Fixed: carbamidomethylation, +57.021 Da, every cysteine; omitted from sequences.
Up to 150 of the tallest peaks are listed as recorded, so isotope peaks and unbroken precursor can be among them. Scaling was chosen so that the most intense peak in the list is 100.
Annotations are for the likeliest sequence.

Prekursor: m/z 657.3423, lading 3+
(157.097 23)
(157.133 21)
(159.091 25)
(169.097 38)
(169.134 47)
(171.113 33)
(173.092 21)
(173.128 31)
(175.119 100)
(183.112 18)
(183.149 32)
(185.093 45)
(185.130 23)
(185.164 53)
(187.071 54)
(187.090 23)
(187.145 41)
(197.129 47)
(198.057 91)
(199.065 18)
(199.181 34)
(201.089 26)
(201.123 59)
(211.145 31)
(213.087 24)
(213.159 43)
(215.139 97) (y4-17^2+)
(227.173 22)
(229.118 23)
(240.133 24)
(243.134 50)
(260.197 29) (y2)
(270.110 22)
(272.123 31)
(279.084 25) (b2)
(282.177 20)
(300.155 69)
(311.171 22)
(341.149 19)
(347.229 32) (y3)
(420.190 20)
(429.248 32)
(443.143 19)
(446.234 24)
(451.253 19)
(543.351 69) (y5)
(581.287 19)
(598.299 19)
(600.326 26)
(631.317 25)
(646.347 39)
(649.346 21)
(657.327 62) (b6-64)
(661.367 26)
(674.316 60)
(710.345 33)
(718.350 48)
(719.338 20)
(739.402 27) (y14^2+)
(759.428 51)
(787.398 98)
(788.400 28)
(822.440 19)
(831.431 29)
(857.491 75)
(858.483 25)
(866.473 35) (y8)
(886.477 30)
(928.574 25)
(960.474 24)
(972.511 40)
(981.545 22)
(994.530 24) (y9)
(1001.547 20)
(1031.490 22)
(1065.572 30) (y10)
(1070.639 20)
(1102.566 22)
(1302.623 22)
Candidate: MM(+15.99)TLLDALAQHADPVSLK, probability 70%; else M(+15.99)MTLLDALAQHADPVSLK, probability 15%
From protein: Transcriptional regulator, IclR family (Rmet_1205, Q1LP35); Organism: Cupriavidus metallidurans
Another precursor seems to contribute: GELVSAIAAEAELSNAAAER, charge 3, m/z 658.00; its peaks: 175.119 -> y1, 187.071 -> b2, 300.155 -> b3, 446.234 -> y4, 631.317 -> y6, 718.350 -> y7, 831.431 -> y8, 960.474 -> y9, 1302.623 -> y13

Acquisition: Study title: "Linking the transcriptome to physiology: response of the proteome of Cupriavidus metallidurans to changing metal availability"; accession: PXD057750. The origin of the sample is Cupriavidus metallidurans CH34. Sample details: medium: Tris-buffered mineral salt medium with sodium gluconate. The proteins underwent trypsin digestion. Acquisition: HCD on Orbitrap Exploris 480.